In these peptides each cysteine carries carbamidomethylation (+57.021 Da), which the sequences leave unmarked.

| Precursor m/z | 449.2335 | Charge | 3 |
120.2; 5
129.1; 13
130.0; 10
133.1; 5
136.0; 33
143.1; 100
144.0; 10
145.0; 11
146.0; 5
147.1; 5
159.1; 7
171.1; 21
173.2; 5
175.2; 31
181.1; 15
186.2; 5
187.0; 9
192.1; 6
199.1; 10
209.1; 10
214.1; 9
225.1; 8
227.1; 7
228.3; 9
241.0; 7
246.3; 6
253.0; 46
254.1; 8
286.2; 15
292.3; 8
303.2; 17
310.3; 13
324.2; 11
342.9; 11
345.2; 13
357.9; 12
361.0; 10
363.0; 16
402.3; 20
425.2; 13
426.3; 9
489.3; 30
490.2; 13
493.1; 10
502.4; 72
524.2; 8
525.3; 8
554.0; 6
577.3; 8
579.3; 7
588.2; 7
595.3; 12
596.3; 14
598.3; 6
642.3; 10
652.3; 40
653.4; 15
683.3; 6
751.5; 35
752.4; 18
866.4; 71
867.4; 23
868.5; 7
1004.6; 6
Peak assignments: 175.2 y1 | 303.2 y2 | 402.3 y3 | 489.3 y4 | 652.3 y5 | 751.5 y6 | 866.4 y7 | 502.4 y8(2+) | 588.2 y10(2+) | 171.1 b2 | 595.3 b6 | 286.2 y2-NH3 | 579.3 y10-H2O(2+) | 143.1 a2 | 136.0 Imm-Y | 490.2 y4 13C | 653.4 y5 13C | 752.4 y6 13C | 867.4 y7 13C
Leading candidate: AVTAHDVYSVQR (confidence 99%)
Chemical formula: C58H92N18O19
Error: +0.0 ppm
Matched intensity: 57%
Backbone bonds with an ion: 9 of 11
Source protein: D-erythrulose-4-phosphate isomerase 2 (derI2, A0R757)
Species: Mycolicibacterium smegmatis
Precursor neutral mass: 1344.679 Da
Residues the ladder does not order: A1-V2, T3-A4

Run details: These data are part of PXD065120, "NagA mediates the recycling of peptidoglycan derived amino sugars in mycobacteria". The sample material stems from Mycolicibacterium smegmatis. Sample details: material: whole cells; medium: Middlebrook 7H9; time: mid-exponential phase (OD600 0.8); genotype: wild type. For digestion, trypsin was used. Recorded on Orbitrap Fusion. Fragment masses are of low resolution, good to about 0.5 m/z.